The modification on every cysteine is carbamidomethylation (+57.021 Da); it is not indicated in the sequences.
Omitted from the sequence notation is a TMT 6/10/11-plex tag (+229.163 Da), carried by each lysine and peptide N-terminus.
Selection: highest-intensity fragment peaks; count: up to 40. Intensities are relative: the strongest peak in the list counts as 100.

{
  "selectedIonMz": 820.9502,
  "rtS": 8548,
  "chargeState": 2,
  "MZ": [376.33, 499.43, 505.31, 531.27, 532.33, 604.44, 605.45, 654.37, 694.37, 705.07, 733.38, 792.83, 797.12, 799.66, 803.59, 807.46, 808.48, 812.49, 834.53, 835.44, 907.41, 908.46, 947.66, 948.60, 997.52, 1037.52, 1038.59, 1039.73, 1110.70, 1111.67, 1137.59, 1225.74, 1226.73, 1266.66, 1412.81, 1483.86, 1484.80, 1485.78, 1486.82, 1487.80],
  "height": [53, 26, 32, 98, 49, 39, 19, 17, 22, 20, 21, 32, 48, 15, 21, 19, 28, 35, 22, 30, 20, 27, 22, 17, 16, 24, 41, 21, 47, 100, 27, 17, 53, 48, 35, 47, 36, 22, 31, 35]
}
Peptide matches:
* WDYLTQ[+0.9840]VEK (very high)
Modified residues: deamidation on Q6; Molecular formula: C71[13C]8H119N13[15N]2O22; Calculated mass: 1639.8863 Da; Precursor mass error: -0.3 ppm; Share of listed intensity explained: 36%; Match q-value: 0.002; Source protein: Calcyclin-binding protein (CACYBP, Q9HB71); Residues: 163-171; Precursor neutral mass: 1639.886 Da; Residues whose order the peaks leave open: none
Assigned peaks:
- 376.33: y1
- 505.31: y2
- 604.44: y3
- 733.38: y4
- 834.53: y5
- 947.66: y6
- 1110.70: y7
- 1225.74: y8
- 531.27: b2
- 694.37: b3
- 807.46: b4
- 908.46: b5
- 1037.52: b6
- 605.45: y3 13C
- 948.60: y6 13C

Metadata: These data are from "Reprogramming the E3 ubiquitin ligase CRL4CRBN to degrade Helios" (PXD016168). Biological source: Homo sapiens. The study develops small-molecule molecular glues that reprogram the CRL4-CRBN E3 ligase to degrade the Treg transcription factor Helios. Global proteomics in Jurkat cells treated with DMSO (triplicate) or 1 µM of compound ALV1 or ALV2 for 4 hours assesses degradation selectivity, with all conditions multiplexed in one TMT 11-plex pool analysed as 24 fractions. Sample conditions: run type: fraction series; strain: Jurkat; material: cells; health: T-cell acute lymphoblastic leukemia cell line; time: 4 hours; tmt channels: vehicle (DMSO) x3, ALV1 1 µM, ALV2 1 µM; fraction: 9. Digestion: trypsin. Instrument: Orbitrap Fusion Lumos; fragmentation: CID. Fragments were measured at unit resolution, so match them within 0.5 m/z.